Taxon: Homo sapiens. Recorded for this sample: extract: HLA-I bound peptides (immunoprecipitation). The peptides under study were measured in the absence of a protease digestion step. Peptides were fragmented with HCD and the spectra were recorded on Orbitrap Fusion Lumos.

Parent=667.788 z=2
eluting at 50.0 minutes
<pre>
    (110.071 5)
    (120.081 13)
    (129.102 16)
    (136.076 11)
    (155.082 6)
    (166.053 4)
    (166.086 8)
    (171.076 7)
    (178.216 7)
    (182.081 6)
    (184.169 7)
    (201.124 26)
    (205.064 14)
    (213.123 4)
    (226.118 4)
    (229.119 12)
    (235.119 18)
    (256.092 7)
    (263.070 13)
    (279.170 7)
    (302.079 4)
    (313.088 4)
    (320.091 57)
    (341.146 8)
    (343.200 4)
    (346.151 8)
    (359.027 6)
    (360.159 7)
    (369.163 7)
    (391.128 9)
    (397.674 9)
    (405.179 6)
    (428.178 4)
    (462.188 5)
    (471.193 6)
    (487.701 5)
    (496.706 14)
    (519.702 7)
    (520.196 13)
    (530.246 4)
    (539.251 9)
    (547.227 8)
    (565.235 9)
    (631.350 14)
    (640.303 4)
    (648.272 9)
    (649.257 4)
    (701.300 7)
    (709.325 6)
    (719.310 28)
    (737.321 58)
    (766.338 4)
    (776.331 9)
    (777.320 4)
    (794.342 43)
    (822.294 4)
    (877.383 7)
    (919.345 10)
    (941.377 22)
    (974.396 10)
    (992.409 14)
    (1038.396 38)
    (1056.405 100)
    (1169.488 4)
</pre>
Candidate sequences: {"HPESNTAGM(ox)DIF": "99%"}
Chemical formula: C56H83N15O21S
Calculated monoisotopic mass: 1333.5609 Da
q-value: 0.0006
Protein: Chloride intracellular channel protein 4 (CLIC4, Q9Y696)
Species: Homo sapiens
Measured neutral mass: 1333.561 Da
Order not fixed by the main ion series: H1-P2, E3-N5, T6-A7
Fragment annotation: 110.071: imm(H) | 120.081: imm(F) | 166.086: y1+ | 201.124: int DI-CO | 205.064: int GM(ox) | 229.119: int DI | 235.119: b2+ | 263.070: int M(ox)D | 279.170: y2+ | 320.091: int GM(ox)D | 346.151: b3-H2O+ | 360.159: b7-H2O++ | 369.163: b7++ | 391.128: int AGM(ox)D | 397.674: b8++ | 428.178: int PESN | 462.188: b9-H2O++ | 471.193: b9++ | 519.702: b10-H2O++ | 520.196: b10-NH3++ | 547.227: b5-H2O+ | 565.235: b5+ | 648.272: b6-H2O+ | 649.257: b6-NH3+ | 709.325: a7+ | 719.310: b7-H2O+ | 737.321: b7+ | 776.331: b8-H2O+ | 777.320: b8-NH3+ | 794.342: b8+ | 877.383: b9-CH4SO+ | 941.377: b9+ | 992.409: b10-CH4SO+ | 1038.396: b10-H2O+ | 1056.405: b10+ | 1169.488: b11+